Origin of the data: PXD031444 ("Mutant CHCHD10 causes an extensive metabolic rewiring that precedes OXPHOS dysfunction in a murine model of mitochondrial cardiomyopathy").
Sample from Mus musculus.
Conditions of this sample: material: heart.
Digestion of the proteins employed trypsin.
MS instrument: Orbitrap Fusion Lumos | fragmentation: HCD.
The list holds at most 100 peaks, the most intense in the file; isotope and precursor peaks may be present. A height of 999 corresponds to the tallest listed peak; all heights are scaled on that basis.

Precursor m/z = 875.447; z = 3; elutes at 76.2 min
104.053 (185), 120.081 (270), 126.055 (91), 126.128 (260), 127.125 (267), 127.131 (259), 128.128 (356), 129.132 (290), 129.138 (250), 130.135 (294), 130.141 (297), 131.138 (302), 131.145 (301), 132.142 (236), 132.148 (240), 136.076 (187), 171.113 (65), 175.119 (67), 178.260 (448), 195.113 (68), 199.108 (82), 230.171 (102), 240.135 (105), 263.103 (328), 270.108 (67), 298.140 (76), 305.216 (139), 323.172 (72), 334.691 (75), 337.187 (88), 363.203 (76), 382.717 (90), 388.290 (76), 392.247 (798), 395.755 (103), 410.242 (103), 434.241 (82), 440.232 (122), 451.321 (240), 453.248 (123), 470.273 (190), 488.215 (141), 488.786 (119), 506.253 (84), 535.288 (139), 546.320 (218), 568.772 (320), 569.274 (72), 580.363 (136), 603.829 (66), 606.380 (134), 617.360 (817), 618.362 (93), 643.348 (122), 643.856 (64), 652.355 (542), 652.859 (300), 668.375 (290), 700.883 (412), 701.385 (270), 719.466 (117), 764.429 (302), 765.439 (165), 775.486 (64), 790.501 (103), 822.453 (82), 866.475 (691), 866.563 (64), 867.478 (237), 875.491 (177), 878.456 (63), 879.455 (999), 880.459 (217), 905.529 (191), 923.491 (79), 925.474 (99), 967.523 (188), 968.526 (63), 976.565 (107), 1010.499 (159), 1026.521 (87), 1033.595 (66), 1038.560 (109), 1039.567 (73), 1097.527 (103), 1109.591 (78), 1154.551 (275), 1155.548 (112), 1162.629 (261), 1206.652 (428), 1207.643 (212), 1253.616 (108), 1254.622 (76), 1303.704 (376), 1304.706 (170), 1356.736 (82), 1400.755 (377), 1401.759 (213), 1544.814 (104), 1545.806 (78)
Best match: (tmtpro)-SLTIADAGEYLC(cam)TC(cam)GQEK(tmtpro)
Probability: 99%
Other possibilities: none found
Elemental formula: C99[13C]14H184N24[15N]4O38S2
Bonds covered: 12 of 17
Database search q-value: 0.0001
Source protein: Obscurin (Obscn, A2AAJ9)
Neutral mass: 2623.319 Da
Matched peaks: 392.247 is b1; 128.128 is reporter ion; 131.138 is reporter ion; 131.145 is reporter ion; 130.141 is reporter ion; 130.135 is reporter ion; 129.132 is reporter ion; 127.125 is reporter ion; 1162.629 is b9; 126.128 is reporter ion; 127.131 is reporter ion; 129.138 is reporter ion; 132.148 is reporter ion; 451.321 is y1; 132.142 is reporter ion; 905.529 is b6; 136.076 is imm(Y); 305.216 is cleaved tag; 580.363 is y2; 606.380 is b3; 719.466 is b4; 976.565 is b7; 790.501 is b5; 925.474 is y5; 1026.521 is y6; 1033.595 is b8